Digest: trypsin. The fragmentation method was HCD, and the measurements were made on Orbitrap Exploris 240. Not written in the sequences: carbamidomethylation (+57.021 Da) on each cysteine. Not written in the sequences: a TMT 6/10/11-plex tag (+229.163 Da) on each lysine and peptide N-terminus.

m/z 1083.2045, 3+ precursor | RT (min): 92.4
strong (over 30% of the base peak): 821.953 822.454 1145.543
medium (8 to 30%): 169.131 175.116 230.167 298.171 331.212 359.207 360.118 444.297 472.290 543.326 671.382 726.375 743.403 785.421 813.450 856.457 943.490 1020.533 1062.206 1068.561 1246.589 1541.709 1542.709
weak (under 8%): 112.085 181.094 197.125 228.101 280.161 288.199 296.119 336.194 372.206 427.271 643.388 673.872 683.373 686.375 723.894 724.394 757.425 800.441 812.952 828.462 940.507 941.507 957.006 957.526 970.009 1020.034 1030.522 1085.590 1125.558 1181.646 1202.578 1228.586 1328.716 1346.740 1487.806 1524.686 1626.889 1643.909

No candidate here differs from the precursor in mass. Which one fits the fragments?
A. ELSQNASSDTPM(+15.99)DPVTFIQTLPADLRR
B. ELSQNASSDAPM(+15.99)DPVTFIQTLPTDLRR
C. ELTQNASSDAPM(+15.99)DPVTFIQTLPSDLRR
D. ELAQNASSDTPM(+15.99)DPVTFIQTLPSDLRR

Option D. Number of matched b and y ions: 4 for A, 5 for B, 10 for C and 17 for D.

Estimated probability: 99%
Annotated peaks:
* 112.085 = imm R-17
* 169.131 = PV-28 internal
* 175.116 = y1
* 197.125 = PV internal
* 230.167 = tag ion
* 280.161 = y4^2+
* 298.171 = PVT internal
* 331.212 = a1
* 359.207 = b1
* 360.118 = PM(+15.99)D internal
* 372.206 = y6^2+
* 427.271 = y3-17
* 444.297 = y3
* 472.290 = b2
* 543.326 = b3
* 643.388 = a4
* 671.382 = b4
* 686.375 = PVTFIQ internal
* 723.894 = y12^2+
* 724.394 = y12^2+ isotope
* 726.375 = y6-17
* 743.403 = y6
* 757.425 = a5
* 785.421 = b5
* 812.952 = y14-18^2+
* 813.450 = y14-18^2+ isotope
* 821.953 = y14^2+
* 822.454 = y14^2+ isotope
* 828.462 = a6
* 856.457 = b6
* 940.507 = y8-17
* 941.507 = y8-17 isotope
* 943.490 = b7
* 957.526 = y8
* 1030.522 = b8
* 1068.561 = y9-17
* 1085.590 = y9
* 1145.543 = b9
* 1181.646 = y10-17
* 1228.586 = b10-18
* 1246.589 = b10
* 1328.716 = y11-17
* 1541.709 = b13-64
* 1542.709 = b13-64 isotope